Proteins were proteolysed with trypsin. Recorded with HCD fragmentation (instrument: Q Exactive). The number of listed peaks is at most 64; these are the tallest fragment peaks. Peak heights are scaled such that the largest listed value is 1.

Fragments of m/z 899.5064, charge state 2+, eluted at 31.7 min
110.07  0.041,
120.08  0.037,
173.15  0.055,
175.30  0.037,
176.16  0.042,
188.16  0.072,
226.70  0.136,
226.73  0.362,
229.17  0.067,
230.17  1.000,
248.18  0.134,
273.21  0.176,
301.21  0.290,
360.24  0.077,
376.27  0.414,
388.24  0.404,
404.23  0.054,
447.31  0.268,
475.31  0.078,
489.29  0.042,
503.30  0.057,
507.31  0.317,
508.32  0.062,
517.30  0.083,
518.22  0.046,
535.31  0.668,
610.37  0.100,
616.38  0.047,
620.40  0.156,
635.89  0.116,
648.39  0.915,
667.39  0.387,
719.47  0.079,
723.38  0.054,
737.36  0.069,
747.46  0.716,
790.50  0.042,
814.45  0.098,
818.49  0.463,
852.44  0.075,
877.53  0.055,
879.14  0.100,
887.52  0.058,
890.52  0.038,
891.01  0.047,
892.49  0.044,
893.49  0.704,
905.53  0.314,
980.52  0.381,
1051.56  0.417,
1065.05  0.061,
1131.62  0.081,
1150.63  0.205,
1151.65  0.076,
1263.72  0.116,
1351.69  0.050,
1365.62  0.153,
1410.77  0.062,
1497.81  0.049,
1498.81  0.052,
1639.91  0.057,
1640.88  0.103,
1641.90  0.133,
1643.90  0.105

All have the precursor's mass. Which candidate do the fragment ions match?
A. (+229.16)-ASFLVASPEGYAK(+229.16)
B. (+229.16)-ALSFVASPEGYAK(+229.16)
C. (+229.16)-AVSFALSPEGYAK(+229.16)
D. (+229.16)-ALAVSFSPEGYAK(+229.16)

(A)
b and y ions matched in the spectrum: 18 for A, 16 for B, 12 for C and 12 for D.

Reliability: near certain
Fragment matches: 230.17 -> intact tag, 648.39 -> b4, 747.46 -> b5, 893.49 -> y6, 535.31 -> b3, 818.49 -> b6, 1051.56 -> y8, 376.27 -> y1, 388.24 -> b2, 667.39 -> y4, 980.52 -> y7, 507.31 -> a3, 905.53 -> b7, 301.21 -> b1, 447.31 -> y2, 1150.63 -> y9, 273.21 -> a1, 620.40 -> a4, 610.37 -> y3, 517.30 -> b3-H2O, 1131.62 -> b9, 719.47 -> a5, 360.24 -> a2, 508.32 -> a3 isotope, 1410.77 -> y11, 887.52 -> b7-H2O, 877.53 -> a7, 1498.81 -> y12 isotope, 1497.81 -> y12, 518.22 -> int. PEGYA, 790.50 -> a6, 120.08 -> F immonium
Apparently also in the isolation window: (+229.16)-SSVLM(+15.99)DVK(+229.16)PWDDETDMK(+229.16)/3 at m/z 900.46, with 404.23 -> b2, 503.30 -> b3, 616.38 -> b4, 723.38 -> y4, 852.44 -> y5, 1365.62 -> y9